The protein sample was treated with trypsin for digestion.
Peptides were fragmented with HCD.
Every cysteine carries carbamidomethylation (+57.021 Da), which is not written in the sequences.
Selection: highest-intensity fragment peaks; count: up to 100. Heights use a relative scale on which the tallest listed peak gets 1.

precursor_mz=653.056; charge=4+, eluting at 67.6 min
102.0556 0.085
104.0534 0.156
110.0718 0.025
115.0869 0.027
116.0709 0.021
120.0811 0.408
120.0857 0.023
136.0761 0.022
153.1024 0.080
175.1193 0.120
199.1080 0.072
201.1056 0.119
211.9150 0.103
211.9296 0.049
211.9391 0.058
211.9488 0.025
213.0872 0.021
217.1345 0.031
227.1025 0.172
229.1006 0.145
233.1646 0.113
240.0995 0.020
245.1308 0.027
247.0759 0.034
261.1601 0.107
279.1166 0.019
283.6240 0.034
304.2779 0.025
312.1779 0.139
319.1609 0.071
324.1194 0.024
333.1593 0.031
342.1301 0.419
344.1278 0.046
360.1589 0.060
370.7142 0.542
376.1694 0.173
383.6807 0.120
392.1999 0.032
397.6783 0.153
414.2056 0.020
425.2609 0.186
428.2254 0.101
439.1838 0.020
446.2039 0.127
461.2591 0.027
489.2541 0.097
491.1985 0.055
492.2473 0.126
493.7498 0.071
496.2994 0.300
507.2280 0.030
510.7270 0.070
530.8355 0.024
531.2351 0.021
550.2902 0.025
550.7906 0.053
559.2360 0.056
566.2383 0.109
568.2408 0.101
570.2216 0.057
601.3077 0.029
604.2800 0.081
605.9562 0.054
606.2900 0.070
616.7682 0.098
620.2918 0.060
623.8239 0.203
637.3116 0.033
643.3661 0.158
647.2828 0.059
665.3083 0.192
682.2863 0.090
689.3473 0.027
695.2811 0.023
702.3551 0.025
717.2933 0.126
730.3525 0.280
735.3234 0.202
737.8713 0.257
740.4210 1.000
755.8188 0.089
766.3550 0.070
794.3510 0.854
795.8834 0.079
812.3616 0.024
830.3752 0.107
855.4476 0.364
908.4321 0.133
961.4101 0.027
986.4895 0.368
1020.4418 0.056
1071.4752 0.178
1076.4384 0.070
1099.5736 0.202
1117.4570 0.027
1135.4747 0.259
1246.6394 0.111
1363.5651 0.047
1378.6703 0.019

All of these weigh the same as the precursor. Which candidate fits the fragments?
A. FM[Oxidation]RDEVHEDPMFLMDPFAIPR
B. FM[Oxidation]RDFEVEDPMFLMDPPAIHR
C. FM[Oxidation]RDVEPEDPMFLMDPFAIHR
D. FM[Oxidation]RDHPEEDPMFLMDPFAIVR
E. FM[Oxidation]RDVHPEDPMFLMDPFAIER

Pick C, FM[Oxidation]RDVEPEDPMFLMDPFAIHR. The matched b and y ions number 9 for A, 7 for B, 36 for C, 5 for D and 6 for E.

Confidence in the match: firm, 99%
Peaks accounted for: 102.0556 [immonium E] | 104.0534 [immonium M] | 110.0718 [immonium H] | 120.0811 [immonium F] | 175.1193 [y1] | 199.1080 [int. EP-CO] | 201.1056 [int. PM-CO] | 213.0872 [int. DP] | 227.1025 [int. EP] | 229.1006 [int. PM] | 233.1646 [int. FL-CO] | 245.1308 [int. LM] | 247.0759 [int. MD] | 261.1601 [int. FL] | 279.1166 [int. MF] | 283.6240 [b4++] | 312.1779 [y2] | 324.1194 [int. PED-H2O] | 333.1593 [b5++] | 342.1301 [int. PED] | 344.1278 [int. DPM] | 360.1589 [int. LMD] | 370.7142 [y6++] | 376.1694 [int. PMF] | 392.1999 [int. MFL] | 397.6783 [b6++] | 425.2609 [y3] | 428.2254 [y7++] | 439.1838 [int. PEDP] | 446.2039 [b7++] | 489.2541 [int. PMFL] | 491.1985 [int. DPMF] | 492.2473 [y12+++] | 493.7498 [y8++] | 496.2994 [y4] | 507.2280 [int. FLMD] | 510.7270 [b8++] | 550.2902 [y9++] | 559.2360 [b9-H2O++] | 566.2383 [b4] | 568.2408 [b9++] | 570.2216 [int. PEDPM] | 601.3077 [b5-CH4SO] | 605.9562 [y15+++] | 606.2900 [y15+++ M+1] | 616.7682 [b10++] | 620.2918 [int. PMFLM] | 623.8239 [y10++] | 637.3116 [a5] | 643.3661 [y5] | 665.3083 [b5] | 682.2863 [b11++] | 689.3473 [y11++] | 717.2933 [int. PEDPMF] | 730.3525 [b6-CH4SO] | 735.3234 [int. PMFLMD] | 737.8713 [y12++] | 740.4210 [y6] | 755.8188 [b12++] | 766.3550 [a6] | 794.3510 [b6] | 812.3616 [b13++] | 855.4476 [y7] | 908.4321 [y15++] | 986.4895 [y8] | 1020.4418 [b8] | 1071.4752 [b9-CH4SO] | 1099.5736 [y9] | 1117.4570 [b9-H2O] | 1135.4747 [b9] | 1246.6394 [y10] | 1363.5651 [b11]